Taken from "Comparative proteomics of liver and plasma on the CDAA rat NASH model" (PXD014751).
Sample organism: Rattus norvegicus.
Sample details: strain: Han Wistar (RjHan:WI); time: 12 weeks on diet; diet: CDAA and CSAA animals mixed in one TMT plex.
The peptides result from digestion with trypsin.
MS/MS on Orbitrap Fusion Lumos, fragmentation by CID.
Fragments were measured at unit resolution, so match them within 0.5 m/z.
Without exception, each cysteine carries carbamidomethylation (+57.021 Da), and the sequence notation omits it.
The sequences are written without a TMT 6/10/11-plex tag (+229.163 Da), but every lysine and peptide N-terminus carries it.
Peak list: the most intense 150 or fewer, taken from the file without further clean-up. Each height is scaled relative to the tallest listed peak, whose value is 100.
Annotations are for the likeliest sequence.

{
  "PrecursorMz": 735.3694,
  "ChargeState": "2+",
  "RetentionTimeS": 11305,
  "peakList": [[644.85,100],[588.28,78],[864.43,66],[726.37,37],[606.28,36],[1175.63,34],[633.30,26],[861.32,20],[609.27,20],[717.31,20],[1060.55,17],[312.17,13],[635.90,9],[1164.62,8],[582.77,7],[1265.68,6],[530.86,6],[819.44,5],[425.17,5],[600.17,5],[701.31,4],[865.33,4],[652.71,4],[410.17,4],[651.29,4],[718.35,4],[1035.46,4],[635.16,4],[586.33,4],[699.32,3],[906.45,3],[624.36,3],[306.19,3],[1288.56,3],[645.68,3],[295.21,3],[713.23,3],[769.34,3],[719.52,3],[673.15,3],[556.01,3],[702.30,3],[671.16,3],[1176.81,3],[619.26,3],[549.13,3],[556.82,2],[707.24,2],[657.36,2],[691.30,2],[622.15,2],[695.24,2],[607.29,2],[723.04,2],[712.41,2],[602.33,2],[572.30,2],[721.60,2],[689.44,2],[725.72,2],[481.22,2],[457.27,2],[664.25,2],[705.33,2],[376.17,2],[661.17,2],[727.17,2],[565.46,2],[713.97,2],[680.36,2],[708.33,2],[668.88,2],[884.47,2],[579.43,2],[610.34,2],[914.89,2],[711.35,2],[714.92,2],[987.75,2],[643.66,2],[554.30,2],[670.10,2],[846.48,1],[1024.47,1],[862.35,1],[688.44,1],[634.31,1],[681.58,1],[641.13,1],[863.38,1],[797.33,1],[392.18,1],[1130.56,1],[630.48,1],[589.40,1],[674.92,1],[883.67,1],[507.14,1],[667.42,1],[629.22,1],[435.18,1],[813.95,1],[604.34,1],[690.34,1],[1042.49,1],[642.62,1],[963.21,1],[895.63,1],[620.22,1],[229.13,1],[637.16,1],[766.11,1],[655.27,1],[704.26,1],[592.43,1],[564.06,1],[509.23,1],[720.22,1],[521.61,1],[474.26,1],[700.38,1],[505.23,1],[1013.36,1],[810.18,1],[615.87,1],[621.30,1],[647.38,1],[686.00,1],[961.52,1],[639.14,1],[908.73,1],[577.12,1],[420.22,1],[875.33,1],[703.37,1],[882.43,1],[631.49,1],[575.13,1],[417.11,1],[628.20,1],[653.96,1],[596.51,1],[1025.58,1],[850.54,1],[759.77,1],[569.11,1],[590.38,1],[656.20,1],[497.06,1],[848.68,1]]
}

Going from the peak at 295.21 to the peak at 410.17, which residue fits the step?
gap=114.96; residue=aspartate (D); residue mass=115.03

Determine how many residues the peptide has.
10 residues in total.

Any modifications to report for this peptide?
Modifications to report: none.

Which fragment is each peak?
295.21 is y2, 410.17 is y3, 457.27 is b2, 586.33 is b3, 606.28 is y5, 607.29 is y5 iso1, 701.31 is b4, 726.37 is prec-H2O²⁺, 769.34 is y6, 864.43 is b5, 865.33 is b5 iso1, 1060.55 is b7, 1175.63 is b8, 1176.81 is b8 iso1, 1288.56 is b9

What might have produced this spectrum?
QVEDYPVDIY
Confidence: 98%

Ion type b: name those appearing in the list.
b2, b3, b4, b5, b7, b8 and b9.

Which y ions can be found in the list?
y2, y3, y5 and y6.

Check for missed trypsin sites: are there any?
Zero missed sites.